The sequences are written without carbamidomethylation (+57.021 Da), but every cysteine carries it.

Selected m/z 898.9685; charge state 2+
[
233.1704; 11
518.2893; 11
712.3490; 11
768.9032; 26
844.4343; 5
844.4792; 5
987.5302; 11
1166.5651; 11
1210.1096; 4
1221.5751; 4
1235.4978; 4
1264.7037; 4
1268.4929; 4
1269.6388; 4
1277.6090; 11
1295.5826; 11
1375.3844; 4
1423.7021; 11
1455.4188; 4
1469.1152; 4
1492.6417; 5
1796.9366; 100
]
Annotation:
m/z 518.2893: y4
m/z 1166.5651: y9
m/z 1295.5826: y10 +E
m/z 1423.7021: y11 +K
m/z 712.3490: y11 2+
m/z 768.9032: y12 2+ +L
m/z 1277.6090: y10-H2O
m/z 233.1704: a2
m/z 1796.9366: parent
Putative IDs:
  LFLKEDQLEYLEEK 0.90
Chemical formula: C83H129N17O27 | Calculated monoisotopic mass: 1795.9244 Da | Error: -1.1 ppm | Cleavages seen: 5 of 13 | Stretches of unproven order: L1-F2, D6-Y10, L11-K14

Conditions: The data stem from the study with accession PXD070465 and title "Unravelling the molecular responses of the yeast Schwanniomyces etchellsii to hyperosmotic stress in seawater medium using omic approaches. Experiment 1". The sample: organism: Schwanniomyces etchellsii; strain: CECT 11406; material: yeast cells. Digestion of the proteins employed trypsin. Source instrument: TripleTOF 6600+.